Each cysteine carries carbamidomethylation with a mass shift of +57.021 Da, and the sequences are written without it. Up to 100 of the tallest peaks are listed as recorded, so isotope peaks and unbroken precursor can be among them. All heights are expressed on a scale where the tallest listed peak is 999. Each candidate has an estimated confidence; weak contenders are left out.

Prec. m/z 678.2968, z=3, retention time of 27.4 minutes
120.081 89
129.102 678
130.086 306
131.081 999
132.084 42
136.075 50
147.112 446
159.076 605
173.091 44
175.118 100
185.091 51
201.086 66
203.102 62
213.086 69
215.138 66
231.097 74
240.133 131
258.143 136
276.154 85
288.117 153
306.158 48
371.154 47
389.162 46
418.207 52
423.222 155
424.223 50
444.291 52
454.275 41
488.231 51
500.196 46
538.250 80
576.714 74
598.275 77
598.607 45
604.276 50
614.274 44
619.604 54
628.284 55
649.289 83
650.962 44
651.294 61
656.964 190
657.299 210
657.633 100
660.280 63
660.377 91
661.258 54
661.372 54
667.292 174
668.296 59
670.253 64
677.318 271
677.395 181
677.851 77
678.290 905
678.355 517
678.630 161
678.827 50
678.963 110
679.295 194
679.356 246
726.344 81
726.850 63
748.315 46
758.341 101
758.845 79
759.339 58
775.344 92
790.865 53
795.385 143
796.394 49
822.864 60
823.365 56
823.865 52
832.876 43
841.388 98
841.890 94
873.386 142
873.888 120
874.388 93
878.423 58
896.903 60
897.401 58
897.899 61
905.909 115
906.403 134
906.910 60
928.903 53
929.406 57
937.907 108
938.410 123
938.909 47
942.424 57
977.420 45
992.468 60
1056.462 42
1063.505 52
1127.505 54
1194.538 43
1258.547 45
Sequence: SAETEKEMANM[Oxidation]KEDFEK, 99%
PTMs: oxidation on M11 | Chemical formula: C83H133N21O34S2 | Monoisotopic mass: 2031.8765 Da | Observed mass: 2031.869 Da | Order not shown by the fragments: K6-E7
Fragment assignments: 120.081 imm. F, 129.102 y(1)-H2O, 130.086 y(1)-NH3, 131.081 a(2), 132.084 a(2) 13C, 147.112 y(1), 159.076 b(2), 173.091 internal-AE-CO, 201.086 internal-AE, 203.102 internal-ET-CO, 213.086 internal-ET-H2O, 231.097 internal-ET, 258.143 y(2)-H2O, 276.154 y(2), 288.117 b(3), 371.154 b(4)-H2O, 389.162 b(4), 423.222 y(3), 424.223 y(3) 13C, 488.231 internal-ETEK, 500.196 b(5)-H2O, 538.250 y(4), 628.284 b(6)-H2O, 649.289 y(16)+++, 656.964 prec-CH4SO+++, 657.299 prec-CH4SO+++ 13C, 657.633 prec-CH4SO+++ 13C2, 667.292 y(5), 668.296 y(5) 13C, 726.344 y(12)-CH4SO++, 726.850 y(12)-CH4SO++ 13C, 748.315 b(13)++, 758.341 y(12)++, 758.845 y(12)++ 13C, 775.344 b(7), 790.865 y(13)-CH4SO++, 795.385 y(6), 796.394 y(6) 13C, 822.864 y(13)++, 823.365 y(13)++ 13C, 823.865 y(13)++ 13C2, 841.388 y(14)-CH4SO++, 841.890 y(14)-CH4SO++ 13C, 873.386 y(14)++, 873.888 y(14)++ 13C, 874.388 y(14)++ 13C2, 878.423 y(7)-CH4SO, 905.909 y(15)-CH4SO++, 906.403 y(15)-CH4SO++ 13C, 906.910 y(15)-CH4SO++ 13C2, 928.903 y(15)-H2O++, 929.406 y(15)-H2O++ 13C, 937.907 y(15)++, 938.410 y(15)++ 13C, 938.909 y(15)++ 13C2, 942.424 y(7), 977.420 b(9), 992.468 y(8)-CH4SO, 1056.462 y(8), 1063.505 y(9)-CH4SO, 1127.505 y(9), 1194.538 y(10)-CH4SO, 1258.547 y(10)

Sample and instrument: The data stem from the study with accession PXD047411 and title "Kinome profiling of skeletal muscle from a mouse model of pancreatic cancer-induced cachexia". The sample under study is from Mus musculus. The study examines how pancreatic cancer-induced cachexia changes the active kinome of skeletal muscle. Mice received orthotopic pancreatic cancer cells or a sham surgery. Quadriceps muscle was collected when tumour-bearing mice showed cachexia and was profiled by kinase inhibitor bead enrichment and LC-MS/MS. Experimental condition: strain: C57BL/6J; material: quadriceps muscle; extract: multiplexed kinase inhibitor bead enrichment. The enzyme used for digestion was trypsin. For these measurements the instrument was Q Exactive HF and fragmentation was done by HCD.